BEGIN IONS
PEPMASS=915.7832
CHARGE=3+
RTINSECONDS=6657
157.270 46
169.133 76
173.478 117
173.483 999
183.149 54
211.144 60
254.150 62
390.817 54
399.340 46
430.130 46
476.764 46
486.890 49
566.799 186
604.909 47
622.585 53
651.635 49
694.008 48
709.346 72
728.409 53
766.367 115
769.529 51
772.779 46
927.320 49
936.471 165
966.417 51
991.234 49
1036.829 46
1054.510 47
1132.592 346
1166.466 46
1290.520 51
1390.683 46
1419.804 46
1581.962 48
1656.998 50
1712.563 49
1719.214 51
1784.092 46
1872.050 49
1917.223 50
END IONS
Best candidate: NGDADVM(ox)VAGGSEAPIIPVGLGGFVAC(cam)R
Probability correct: 60%
Observed mass: 2744.328 Da
Identified fragments: 709.346 (y6); 766.367 (y7); 936.471 (y9); 1132.592 (y11); 566.799 (y11^2+); 728.409 (y14^2+); 1290.520 (b14); 254.150 (int PVG)

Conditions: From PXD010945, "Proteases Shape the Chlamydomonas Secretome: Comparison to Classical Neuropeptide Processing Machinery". This sample is of Chlamydomonas reinhardtii origin. Conditions of this sample: material: soluble secretome of mating gametes; extract: SDS-PAGE gel slice, tryptic digest. Protein digestion was performed with trypsin. These are HCD spectra acquired on Orbitrap Fusion.